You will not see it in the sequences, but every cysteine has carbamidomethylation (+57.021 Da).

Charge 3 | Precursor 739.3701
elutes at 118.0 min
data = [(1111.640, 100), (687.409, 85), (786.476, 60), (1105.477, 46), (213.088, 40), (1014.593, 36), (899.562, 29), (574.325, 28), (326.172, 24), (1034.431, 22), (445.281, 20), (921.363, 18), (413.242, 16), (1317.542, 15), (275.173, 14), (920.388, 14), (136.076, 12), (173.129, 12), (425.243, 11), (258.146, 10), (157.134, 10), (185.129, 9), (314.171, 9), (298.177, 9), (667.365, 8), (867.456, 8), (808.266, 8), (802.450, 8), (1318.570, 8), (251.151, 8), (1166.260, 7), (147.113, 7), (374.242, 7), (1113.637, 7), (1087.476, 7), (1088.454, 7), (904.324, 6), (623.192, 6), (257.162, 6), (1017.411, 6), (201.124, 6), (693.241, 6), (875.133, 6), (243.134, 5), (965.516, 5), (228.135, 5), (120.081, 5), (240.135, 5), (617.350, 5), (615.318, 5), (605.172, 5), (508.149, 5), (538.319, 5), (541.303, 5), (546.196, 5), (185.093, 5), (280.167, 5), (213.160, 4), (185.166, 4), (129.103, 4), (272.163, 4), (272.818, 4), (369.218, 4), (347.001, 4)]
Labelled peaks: y1-H2O at 129.10, y1 at 147.11, a2 at 157.13, internal PD-CO at 185.09, b2 at 185.13, internal IV-CO at 185.17, internal PD at 213.09, internal IV at 213.16, internal VQ at 228.14, internal LE at 243.13, y2-H2O at 257.16, y2-NH3 at 258.15, y2 at 275.17, internal LEA at 314.17, internal PDI at 326.17, y3 at 374.24, b4 at 413.24, internal PDIV at 425.24, y4 at 445.28, y5 at 574.33, y6 at 687.41, y7 at 786.48, y8 at 899.56, b9 at 920.39, y9 at 1014.59, b10-NH3 at 1017.41, b10 at 1034.43, b11-NH3 at 1088.45, b11 at 1105.48, y10 at 1111.64, b13 at 1317.54
Interpretation: LAIDMM(ox)GGDNAPDIVLEAVQK
Confidence in the match: toss-up
Alternative assignments: LAIDM(ox)MGGDNAPDIVLEAVQK [toss-up]
These differ only in where the modification sits.
Taxon: Staphylococcus aureus
Measured neutral mass: 2215.088 Da

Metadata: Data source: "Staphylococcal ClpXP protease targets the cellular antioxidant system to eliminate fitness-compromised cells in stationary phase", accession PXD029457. Biological source: Staphylococcus aureus. Digestion of the proteins employed trypsin. What were the spectra measured on? Orbitrap Fusion Lumos.